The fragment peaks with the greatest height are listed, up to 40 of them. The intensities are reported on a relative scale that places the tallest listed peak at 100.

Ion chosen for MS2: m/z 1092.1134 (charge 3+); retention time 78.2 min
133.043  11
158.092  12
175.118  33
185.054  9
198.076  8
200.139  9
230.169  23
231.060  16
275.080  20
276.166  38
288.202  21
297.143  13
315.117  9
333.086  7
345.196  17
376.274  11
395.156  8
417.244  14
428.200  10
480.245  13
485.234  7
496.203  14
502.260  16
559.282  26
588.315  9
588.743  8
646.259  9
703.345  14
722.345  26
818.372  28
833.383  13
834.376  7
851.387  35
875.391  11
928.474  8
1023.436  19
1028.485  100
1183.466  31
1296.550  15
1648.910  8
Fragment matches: 133.043 [immonium C(cam)], 158.092 [y1-NH3], 175.118 [y1], 230.169 [whole tag], 231.060 [internal DD], 275.080 [internal NC(cam)], 276.166 [y2], 333.086 [internal C(cam)GD], 485.234 [y4-NH3], 502.260 [y4], 559.282 [y5], 588.315 [b3], 588.743 [b9 2+], 646.259 [b10 2+], 703.345 [b4], 722.345 [y6], 818.372 [b5], 833.383 [y7-H2O], 851.387 [y7], 875.391 [b6], 1023.436 [y9], 1183.466 [y10], 1296.550 [y11]
Leading candidate: DK(tmt)DDDGGEDDDANC(cam)NLIC(cam)GDEYGPETR
Confidence: 98%
Mods: a TMT 6/10/11-plex tag on K2, carbamidomethylation on C14 and carbamidomethylation on C18 | Chemical formula: C126[13C]4H197N36[15N]O58S2 | Calculated mass: 3273.3149 Da | Cleavages seen: 15 of 26 | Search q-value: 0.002 | Protein: ATP-dependent RNA helicase A (DHX9, Q08211) | Protein's organism: Homo sapiens | Precursor neutral mass: 3273.318 Da | Residues whose order the peaks leave open: D1-D3, G7-D9, D11-L16, G19-D20, P24-E25

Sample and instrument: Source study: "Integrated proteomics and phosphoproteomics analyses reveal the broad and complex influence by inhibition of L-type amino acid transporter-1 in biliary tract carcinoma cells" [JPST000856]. Species sampled: Homo sapiens. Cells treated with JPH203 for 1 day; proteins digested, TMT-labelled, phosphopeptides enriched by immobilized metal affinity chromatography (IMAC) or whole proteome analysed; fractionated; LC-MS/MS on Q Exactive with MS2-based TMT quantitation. For digestion, trypsin was used. Run on Q Exactive.